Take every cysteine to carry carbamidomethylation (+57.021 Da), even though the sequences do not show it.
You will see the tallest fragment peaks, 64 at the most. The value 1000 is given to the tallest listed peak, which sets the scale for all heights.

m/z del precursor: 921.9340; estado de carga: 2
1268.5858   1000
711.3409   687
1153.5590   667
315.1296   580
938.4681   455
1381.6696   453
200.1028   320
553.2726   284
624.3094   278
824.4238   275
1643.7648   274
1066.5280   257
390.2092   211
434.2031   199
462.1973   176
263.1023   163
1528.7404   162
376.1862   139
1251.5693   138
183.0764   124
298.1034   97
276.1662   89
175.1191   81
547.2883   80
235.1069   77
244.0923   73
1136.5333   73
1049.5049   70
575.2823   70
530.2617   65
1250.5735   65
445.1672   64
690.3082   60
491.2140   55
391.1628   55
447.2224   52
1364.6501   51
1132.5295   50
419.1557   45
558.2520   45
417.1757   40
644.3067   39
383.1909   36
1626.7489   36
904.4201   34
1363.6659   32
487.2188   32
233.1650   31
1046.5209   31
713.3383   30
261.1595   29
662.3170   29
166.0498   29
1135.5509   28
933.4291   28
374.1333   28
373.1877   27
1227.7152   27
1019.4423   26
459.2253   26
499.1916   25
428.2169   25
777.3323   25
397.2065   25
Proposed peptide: AQDFLDSQNLSAYNTR (confident, 99%)
Chemical formula: C78H119N23O29
Precursor mass error: -0.5 ppm
Intensity explained: 92%
Backbone bonds with an ion: 14 of 15
Protein: Dipeptidyl peptidase 3 (DPP3, Q9NY33)
Residues whose order the peaks leave open: A1-Q2
Fragment matches:
- 175.1191: y1
- 276.1662: y2
- 390.2092: y3
- 553.2726: y4
- 624.3094: y5
- 711.3409: y6
- 824.4238: y7
- 938.4681: y8
- 1066.5280: y9
- 1153.5590: y10
- 1268.5858: y11
- 1381.6696: y12
- 1528.7404: y13
- 1643.7648: y14
- 200.1028: b2
- 315.1296: b3
- 462.1973: b4
- 575.2823: b5
- 690.3082: b6
- 1019.4423: b9
- 1132.5295: b10
- 1049.5049: y9-NH3
- 1135.5509: y10-H2O
- 1136.5333: y10-NH3
- 1250.5735: y11-H2O
- 1251.5693: y11-NH3
- 1363.6659: y12-H2O
- 1364.6501: y12-NH3
- 1626.7489: y14-NH3
- 183.0764: b2-NH3
- 298.1034: b3-NH3
- 445.1672: b4-NH3
- 558.2520: b5-NH3
- 434.2031: a4
- 547.2883: a5
- 662.3170: a6
- 233.1650: FL-CO internal
- 235.1069: AY internal
- 244.0923: QD internal
- 261.1595: FL internal
- 263.1023: DF internal
- 376.1862: DFL internal
- 391.1628: QDF internal
- 491.2140: DFLD internal

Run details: The sample was obtained from Homo sapiens. Sample details: run type: fraction series; strain: Hep3B; material: cells; health: hepatocellular carcinoma; method: Q Exactive, data-dependent LC-MS/MS; fraction: fraction 4. The fragmentation method was HCD.